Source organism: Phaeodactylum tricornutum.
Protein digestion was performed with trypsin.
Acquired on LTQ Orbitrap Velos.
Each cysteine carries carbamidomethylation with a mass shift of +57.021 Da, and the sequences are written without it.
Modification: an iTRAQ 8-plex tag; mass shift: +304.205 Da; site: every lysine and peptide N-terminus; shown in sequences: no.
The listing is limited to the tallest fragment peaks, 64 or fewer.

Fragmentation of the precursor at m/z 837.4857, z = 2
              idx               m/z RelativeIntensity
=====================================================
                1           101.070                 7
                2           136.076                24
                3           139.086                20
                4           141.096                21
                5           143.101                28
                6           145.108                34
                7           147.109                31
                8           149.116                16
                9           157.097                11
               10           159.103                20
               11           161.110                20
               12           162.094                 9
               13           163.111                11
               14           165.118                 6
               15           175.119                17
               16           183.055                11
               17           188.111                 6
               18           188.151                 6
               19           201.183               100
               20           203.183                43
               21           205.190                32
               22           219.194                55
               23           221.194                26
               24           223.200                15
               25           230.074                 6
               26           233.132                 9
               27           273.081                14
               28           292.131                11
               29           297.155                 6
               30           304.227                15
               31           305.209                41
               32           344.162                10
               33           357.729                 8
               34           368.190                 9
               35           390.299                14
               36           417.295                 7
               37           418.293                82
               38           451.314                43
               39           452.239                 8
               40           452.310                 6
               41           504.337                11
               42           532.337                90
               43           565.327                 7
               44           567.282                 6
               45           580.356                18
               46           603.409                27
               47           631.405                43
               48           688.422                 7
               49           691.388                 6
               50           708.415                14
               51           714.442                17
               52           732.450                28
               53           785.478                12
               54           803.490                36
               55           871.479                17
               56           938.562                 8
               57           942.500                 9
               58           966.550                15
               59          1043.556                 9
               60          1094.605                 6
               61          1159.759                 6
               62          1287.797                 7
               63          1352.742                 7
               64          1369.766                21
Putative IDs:
1. LNVTAYQEK (99%)
Elemental formula: C61[13C]14H124N18[15N]2O22; Calculated monoisotopic mass: 1672.9609 Da; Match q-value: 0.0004; From protein: E1 ubiquitin-activating enzyme (hUba1, B7G3Z1); Residues whose order the peaks leave open: none
Interpreted peaks:
101.070  immonium Q
136.076  immonium Y
305.209  cleaved tag
390.299  a1
418.293  b1
451.314  y1
504.337  a2
532.337  b2
580.356  y2
603.409  a3
631.405  b3
691.388  y3-NH3
708.415  y3
714.442  b4-H2O
732.450  b4
785.478  b5-H2O
803.490  b5
871.479  y4
966.550  b6
1043.556  y6
1094.605  b7